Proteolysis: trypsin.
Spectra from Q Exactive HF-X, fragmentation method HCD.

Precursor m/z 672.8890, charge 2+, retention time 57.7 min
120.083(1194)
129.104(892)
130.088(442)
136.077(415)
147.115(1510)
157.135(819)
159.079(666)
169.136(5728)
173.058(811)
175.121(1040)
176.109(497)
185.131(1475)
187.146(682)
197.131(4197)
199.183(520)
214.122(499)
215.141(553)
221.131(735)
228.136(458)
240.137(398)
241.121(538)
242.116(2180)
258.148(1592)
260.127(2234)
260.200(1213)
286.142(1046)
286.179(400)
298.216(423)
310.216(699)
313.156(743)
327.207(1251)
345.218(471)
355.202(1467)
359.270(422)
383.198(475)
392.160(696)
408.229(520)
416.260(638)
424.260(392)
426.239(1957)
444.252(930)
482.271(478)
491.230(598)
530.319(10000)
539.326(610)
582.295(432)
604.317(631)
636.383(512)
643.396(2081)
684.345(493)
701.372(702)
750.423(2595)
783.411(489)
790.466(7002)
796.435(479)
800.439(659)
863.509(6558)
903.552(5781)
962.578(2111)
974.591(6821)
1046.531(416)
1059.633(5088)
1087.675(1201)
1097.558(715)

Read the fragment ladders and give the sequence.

The precursor m/z of 672.8890 at charge 2+ translates to a neutral mass of 1343.763 Da.

y ions, from the C-terminus, starting at water plus a proton (19.018):
y1 147.115: +128.097 = K
y2 260.200: +113.085 = L/I
y3 359.270: +99.070 = V
y5 636.383: +277.113 = a gap that may be N + Y (this step gives no order)
y6 750.423: +114.040 = N
y7 863.509: +113.086 = L/I
y8 962.578: +99.069 = V
y9 1059.633: +97.055 = P
Difference between MH+ and the last y ion: 285.14 = a gap that may be E + R, or V + W (this step gives no order)

Stepping through the b ions from the N-terminus, beginning from a proton (1.007):
b2 173.058: +172.051 = a gap that may be D + G (this step gives no order)
b3 286.142: +113.084 = L/I
b4 383.198: +97.056 = P
b5 482.271: +99.073 = V

These singly charged ions give only part of the sequence: {172.051}LPVLN{277.113}VLK. Any L could be I.

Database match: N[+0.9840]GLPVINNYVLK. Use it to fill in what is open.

- N[+0.9840]G: calculated 172.048, observed 172.051
- NY: calculated 277.106, observed 277.113
Whole peptide: calculated 1343.745 Da, measured 1343.763.

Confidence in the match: 98%
Labelled peaks: {"530.32": "y9++", "863.51": "y7", "1059.63": "y9", "750.42": "y6", "962.58": "y8", "258.15": "a3", "147.12": "y1", "355.20": "a4", "327.21": "VIN internal", "260.20": "y2", "286.14": "b3", "129.10": "y1-H2O", "173.06": "b2", "701.37": "PVINNY internal", "310.22": "LPV internal", "392.16": "NNY internal", "491.23": "NNYV internal", "636.38": "y5", "482.27": "b5", "383.20": "b4", "130.09": "y1-NH3", "359.27": "y3", "136.08": "immonium Y", "424.26": "PVIN internal"}